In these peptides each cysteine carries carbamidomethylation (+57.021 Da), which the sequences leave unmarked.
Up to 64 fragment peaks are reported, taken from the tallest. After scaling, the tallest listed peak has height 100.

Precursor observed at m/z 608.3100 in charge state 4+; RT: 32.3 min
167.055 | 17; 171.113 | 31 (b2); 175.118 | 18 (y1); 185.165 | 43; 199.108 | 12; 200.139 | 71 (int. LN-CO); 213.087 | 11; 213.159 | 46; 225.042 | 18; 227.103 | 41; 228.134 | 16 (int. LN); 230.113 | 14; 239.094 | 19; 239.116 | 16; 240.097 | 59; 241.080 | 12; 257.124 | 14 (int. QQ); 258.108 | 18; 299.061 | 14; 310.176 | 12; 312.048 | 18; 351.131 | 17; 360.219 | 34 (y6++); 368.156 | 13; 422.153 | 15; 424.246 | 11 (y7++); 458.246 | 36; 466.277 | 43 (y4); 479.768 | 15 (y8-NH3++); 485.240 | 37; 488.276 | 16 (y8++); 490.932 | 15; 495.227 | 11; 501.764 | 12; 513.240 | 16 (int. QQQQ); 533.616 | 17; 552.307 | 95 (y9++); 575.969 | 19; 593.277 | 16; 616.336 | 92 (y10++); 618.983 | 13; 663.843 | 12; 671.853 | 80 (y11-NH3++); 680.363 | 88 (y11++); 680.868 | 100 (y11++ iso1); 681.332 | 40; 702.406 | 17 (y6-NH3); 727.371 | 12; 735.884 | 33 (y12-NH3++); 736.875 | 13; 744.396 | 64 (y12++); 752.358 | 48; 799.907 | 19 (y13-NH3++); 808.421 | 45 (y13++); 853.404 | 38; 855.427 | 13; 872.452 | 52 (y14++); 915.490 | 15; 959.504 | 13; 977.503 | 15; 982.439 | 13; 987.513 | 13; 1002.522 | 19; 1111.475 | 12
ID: GLNSWQQQQQQQQQPRPPPR as its M+1 isotope (confidence 0.90)
PTMs: none | Molecular formula: C103H161N37O32 | Monoisotopic mass: 2428.2108 Da | Share of listed intensity explained: 53% | Stretches of unproven order: G1-L2, N3-Q6, P15-R16

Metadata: Origin (species): Homo sapiens. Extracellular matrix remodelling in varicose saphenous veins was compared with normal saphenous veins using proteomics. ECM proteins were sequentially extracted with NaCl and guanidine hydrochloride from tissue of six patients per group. Sequential extraction of vein tissue: 0.5 M NaCl, 0.08% SDS, 4 M guanidine hydrochloride; in-solution tryptic digest; nanoLC-MS/MS on Q Exactive Plus, data-dependent acquisition. Experimental condition: material: saphenous vein tissue; clinical group: varicose vein; extract: 0.5 M NaCl extract. The digestion used trypsin. The method of fragmentation was HCD.